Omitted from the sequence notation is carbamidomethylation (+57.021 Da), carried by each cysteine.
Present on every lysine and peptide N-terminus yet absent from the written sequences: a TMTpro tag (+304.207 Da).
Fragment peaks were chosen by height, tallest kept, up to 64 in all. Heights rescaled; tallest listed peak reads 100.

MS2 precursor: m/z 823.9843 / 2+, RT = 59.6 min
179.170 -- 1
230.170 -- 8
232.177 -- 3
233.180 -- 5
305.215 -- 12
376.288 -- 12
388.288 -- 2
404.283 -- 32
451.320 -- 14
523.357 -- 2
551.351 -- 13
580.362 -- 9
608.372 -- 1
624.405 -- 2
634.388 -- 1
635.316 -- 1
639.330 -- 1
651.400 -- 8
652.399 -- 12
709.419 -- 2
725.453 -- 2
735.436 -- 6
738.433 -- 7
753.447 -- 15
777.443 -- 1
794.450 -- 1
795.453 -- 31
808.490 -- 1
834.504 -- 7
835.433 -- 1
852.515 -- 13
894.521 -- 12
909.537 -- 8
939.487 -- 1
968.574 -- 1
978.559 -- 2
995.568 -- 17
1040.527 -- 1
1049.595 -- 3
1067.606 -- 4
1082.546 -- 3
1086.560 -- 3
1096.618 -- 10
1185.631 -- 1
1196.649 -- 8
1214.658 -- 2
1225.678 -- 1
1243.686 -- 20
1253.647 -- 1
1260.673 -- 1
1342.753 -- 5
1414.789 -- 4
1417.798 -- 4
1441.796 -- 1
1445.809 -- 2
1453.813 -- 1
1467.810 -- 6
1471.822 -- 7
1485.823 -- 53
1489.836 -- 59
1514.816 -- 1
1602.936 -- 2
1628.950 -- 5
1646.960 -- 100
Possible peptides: {"VFTTVGSAEK": 0.99}
Elemental formula: C62[13C]14H125N13[15N]4O22; Theoretical neutral mass: 1645.9536 Da; Intensity explained: 66%; Source protein: Fatty acid synthase (Fasn, P12785); Position in protein: 1689-1698; Neutral mass: 1645.954 Da; Order taken from the database: none
Fragment ions: cleaved tag at 305.215; a1 at 376.288; b1 at 404.283; y1 at 451.320; a2 at 523.357; b2 at 551.351; y2 at 580.362; a3 at 624.405; b3-H2O at 634.388; y3 at 651.400; b3 at 652.399; a4 at 725.453; b4-H2O at 735.436; y4 at 738.433; b4 at 753.447; y5-H2O at 777.443; y5 at 795.453; b5-H2O at 834.504; b5 at 852.515; y6 at 894.521; b6 at 909.537; b7-H2O at 978.559; y7 at 995.568; b8-H2O at 1049.595; b8 at 1067.606; y8 at 1096.618; b9 at 1196.649; y9-H2O at 1225.678; y9 at 1243.686; prec at 1646.960

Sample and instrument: Taxonomy: Rattus norvegicus. Experimental condition: material: hippocampus; time: aged (70 weeks old at start); tmt mix: ethanol gavage and water gavage rats; fraction: 12. The enzyme used for digestion was trypsin. The measurements were made on Q Exactive HF.